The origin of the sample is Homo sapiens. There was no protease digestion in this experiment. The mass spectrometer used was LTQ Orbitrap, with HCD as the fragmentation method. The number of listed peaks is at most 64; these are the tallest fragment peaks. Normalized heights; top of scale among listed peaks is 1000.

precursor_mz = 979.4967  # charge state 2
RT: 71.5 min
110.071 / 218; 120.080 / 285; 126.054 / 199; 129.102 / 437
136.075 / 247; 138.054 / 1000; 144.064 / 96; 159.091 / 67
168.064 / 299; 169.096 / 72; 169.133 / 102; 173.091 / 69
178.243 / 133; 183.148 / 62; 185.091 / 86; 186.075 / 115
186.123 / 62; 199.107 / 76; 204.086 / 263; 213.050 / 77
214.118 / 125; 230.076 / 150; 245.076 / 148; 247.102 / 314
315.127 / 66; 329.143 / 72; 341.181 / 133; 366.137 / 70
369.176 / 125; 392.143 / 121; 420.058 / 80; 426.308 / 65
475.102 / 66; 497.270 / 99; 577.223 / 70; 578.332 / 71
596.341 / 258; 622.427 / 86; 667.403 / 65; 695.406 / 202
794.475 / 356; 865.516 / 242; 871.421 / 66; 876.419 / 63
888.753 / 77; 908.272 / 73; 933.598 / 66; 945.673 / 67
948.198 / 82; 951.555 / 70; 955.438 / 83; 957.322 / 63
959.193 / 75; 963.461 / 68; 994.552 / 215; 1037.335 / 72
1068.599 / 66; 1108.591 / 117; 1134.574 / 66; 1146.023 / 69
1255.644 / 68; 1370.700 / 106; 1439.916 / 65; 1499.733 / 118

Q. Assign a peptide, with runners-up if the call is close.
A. DGPVKVVVAENFDEIVNN - 0.99

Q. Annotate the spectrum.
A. [(247.10, "y2"), (369.18, "b4"), (497.27, "b5"), (596.34, "b6"), (695.41, "b7"), (794.48, "b8"), (865.52, "b9"), (994.55, "b10"), (1108.59, "b11"), (1370.70, "b13"), (1499.73, "b14"), (230.08, "y2-NH3"), (329.14, "y3-NH3"), (578.33, "b6-H2O"), (341.18, "a4"), (315.13, "AEN internal"), (392.14, "FDE internal"), (426.31, "VKVV internal"), (622.43, "PVKVVV internal"), (120.08, "immonium F")]

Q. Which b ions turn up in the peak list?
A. b4, b5, b6, b7, b8, b9, b10, b11, b13 and b14.

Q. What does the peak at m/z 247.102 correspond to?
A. That peak, m/z 247.102, is y2: the last 2 residues (NN), charge 1+.